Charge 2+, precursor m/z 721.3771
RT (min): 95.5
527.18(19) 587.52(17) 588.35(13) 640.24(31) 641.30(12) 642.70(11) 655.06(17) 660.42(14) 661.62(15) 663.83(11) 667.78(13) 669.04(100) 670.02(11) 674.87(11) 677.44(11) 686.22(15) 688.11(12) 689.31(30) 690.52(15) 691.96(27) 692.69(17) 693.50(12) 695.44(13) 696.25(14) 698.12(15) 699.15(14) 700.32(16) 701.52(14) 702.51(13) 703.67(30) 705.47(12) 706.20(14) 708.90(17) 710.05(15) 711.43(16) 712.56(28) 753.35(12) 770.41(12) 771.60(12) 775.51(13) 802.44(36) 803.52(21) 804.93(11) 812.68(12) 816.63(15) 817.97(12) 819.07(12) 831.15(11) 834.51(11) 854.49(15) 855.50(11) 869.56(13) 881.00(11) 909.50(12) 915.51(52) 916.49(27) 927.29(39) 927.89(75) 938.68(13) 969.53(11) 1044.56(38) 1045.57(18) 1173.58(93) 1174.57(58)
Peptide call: IVLFDTLLEEYS [near certain, 99%]
Molecular formula: C68H104N12O22 | Calculated mass: 1440.7388 Da | Precursor mass error: +0.6 ppm | Cleavages seen: 7 of 11 | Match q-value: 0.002 | Source protein: CAAX prenyl protease 1 homolog (Zmpste24, Q80W54) | Location: 277-288 | Protein's organism: Mus musculus | Observed mass: 1440.740 Da | Stretches of unproven order: I1-F4, Y11-S12
Labelled peaks:
- 527.18: y4
- 640.24: y5
- 753.35: y6
- 854.49: y7
- 969.53: y8
- 588.35: b5
- 689.31: b6
- 802.44: b7
- 915.51: b8
- 1044.56: b9
- 1173.58: b10
- 712.56: parent-18(2+)
- 641.30: y5 13C
- 803.52: b7 13C
- 916.49: b8 13C
- 1045.57: b9 13C
- 1174.57: b10 13C

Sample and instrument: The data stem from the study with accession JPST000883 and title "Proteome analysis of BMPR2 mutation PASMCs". The sample analysed here came from Mus musculus. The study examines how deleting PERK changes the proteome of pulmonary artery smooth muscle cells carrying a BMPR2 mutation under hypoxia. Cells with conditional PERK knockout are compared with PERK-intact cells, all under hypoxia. Recorded for this sample: material: pulmonary artery smooth muscle cells; treatment: hypoxia. The sample was digested using trypsin. The spectra were recorded on Orbitrap Fusion ETD. The fragment scans are low resolution (about ±0.5 m/z).